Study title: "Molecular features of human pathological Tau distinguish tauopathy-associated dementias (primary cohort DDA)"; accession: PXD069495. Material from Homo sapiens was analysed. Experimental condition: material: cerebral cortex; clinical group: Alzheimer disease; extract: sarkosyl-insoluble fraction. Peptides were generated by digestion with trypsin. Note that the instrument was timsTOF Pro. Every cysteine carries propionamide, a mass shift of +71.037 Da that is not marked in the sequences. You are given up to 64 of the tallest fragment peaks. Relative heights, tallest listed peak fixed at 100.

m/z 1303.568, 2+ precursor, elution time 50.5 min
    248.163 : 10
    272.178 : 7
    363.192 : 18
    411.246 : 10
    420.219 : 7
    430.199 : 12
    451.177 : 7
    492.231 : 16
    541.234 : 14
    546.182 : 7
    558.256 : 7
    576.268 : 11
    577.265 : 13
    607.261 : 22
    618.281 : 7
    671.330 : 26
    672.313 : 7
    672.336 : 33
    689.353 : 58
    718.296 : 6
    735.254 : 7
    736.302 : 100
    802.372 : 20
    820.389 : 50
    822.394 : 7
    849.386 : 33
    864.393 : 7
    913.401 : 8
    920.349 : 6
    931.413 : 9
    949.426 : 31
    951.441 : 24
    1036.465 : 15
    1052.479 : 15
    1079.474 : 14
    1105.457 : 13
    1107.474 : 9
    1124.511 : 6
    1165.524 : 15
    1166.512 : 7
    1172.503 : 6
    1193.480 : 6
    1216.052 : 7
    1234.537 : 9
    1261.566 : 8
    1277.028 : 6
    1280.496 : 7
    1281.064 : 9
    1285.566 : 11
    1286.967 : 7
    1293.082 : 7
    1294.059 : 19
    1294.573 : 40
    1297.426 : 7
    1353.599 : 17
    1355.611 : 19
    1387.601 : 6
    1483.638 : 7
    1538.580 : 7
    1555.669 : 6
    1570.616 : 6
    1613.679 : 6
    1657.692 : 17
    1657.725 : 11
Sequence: SSSSVQLMESSESTN(deam)TTIEDEDTK, probability 0.45; else SSSSVQLMESSESTNTTIEDEDTK as its M+1 isotope, probability 0.15
Either deamidation, or the instrument picked a heavier isotope.
Precursor neutral mass: 2605.121 Da
Peaks accounted for for the leading candidate: 248.16 is y2; 363.19 is y3; 430.20 is b5-H2O; 492.23 is y4; 558.26 is b6-H2O; 576.27 is b6; 607.26 is y5; 671.33 is b7-H2O; 672.31 is b7-NH3; 689.35 is b7; 718.30 is y6-H2O; 736.30 is y6; 802.37 is b8-H2O; 820.39 is b8; 849.39 is y7; 931.41 is b9-H2O; 949.43 is b9; 1036.47 is b10; 1166.51 is y10; 1234.54 is b12-H2O; 1294.57 is p-H2O^2+; 1483.64 is y13; 1555.67 is b15; 1657.69 is y15